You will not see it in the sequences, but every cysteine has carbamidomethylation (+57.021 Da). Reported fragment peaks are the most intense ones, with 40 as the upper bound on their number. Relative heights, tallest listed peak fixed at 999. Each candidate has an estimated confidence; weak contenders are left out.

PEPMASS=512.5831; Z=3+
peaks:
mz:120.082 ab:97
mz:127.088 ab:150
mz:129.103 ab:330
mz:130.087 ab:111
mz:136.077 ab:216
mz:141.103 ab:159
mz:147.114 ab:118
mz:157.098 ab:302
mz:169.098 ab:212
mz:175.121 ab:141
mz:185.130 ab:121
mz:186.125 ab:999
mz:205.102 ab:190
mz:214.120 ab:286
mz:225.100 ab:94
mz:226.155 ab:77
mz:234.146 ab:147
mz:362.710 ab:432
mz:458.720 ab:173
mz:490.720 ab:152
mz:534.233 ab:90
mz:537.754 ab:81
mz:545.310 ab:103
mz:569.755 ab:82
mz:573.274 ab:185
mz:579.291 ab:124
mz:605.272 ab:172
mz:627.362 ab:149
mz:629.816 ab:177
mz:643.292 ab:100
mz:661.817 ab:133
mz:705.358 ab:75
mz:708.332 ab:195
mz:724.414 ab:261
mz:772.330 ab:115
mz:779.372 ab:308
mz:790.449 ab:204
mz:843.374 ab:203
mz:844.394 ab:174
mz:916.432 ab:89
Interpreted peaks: y1 +R 175.121 | y5 643.292 | y6 +E 772.330 | y7 +A 843.374 | y8++ +H 490.720 | y9++ +S 534.233 | y10++ +A 569.755 | y11++ +A 605.272 | y12++ +I 661.817 | b2 +NV 214.120 | y5-CH4SO 579.291 | y6-CH4SO 708.332 | y7-CH4SO 779.372 | y8-CH4SO 916.432 | y8-CH4SO++ 458.720 | y10-CH4SO++ 537.754 | y11-CH4SO++ 573.274 | y12-CH4SO++ 629.816 | a2 186.125 | imm. F 120.082
Top hit: NVIAASHAEFSSM[Oxidation]R (prob. 99%)
Formula: C64H102N20O22S | Theoretical neutral mass: 1534.7198 Da | Mass error: +5.0 ppm | Bond coverage: 9 of 13 | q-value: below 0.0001 | Observed mass: 1534.727 Da | Residues whose order the peaks leave open: N1-V2, F10-M13

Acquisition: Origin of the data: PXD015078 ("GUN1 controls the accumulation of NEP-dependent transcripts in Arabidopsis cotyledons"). The origin of the sample is Arabidopsis thaliana. The sample: strain: Col-0; genotype: wild type; material: seedlings (cotyledons); treatment: lincomycin; time: 6 days after sowing; extract: soluble protein fraction. Protein digestion was performed with trypsin. These spectra were measured on Q Exactive.